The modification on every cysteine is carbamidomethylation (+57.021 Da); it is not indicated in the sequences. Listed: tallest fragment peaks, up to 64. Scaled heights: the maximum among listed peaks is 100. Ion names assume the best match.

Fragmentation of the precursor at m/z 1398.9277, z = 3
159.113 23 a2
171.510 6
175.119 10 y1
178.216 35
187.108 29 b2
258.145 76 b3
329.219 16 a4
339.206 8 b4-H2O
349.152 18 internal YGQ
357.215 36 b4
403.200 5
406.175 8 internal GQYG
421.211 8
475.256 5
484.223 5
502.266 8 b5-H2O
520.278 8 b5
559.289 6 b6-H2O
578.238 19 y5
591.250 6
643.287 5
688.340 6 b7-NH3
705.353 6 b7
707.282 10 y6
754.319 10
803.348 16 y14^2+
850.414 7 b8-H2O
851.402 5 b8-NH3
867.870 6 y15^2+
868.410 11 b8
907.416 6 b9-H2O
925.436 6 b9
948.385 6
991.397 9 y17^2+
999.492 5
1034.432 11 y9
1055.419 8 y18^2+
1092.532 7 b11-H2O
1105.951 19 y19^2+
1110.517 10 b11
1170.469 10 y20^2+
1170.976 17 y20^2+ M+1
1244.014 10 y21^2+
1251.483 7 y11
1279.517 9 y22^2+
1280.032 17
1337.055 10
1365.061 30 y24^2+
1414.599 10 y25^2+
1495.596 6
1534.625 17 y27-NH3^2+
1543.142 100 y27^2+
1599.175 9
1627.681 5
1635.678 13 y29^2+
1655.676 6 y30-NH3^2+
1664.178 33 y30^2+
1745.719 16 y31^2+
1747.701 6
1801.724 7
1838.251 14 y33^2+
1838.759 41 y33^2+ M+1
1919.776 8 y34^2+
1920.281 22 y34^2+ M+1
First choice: SVAVYGQYGGQPCVGNAFETQSCEPTRGCPTEEGCGER
Chance of being right: 0.99
Modifications: only the fixed ones
Theoretical neutral mass: 4193.7572 Da
Intensity explained: 83%
Cleavages seen: 23 of 37
Observed mass: 4193.761 Da
Residues the ladder does not order: S1-V2, G6-Q7, G10-Q11, P12-C13, G15-N16, S22-C23, P25-R27, G28-C29, P30-E32, G34-E37

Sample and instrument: Species of origin: Macaca mulatta. Recorded for this sample: material: depleted plasma; health: cortical injury of primary motor cortex; time: 14 days after injury (before second infusion). The digestion used trypsin. Spectra were recorded on Orbitrap Fusion Lumos using HCD fragmentation.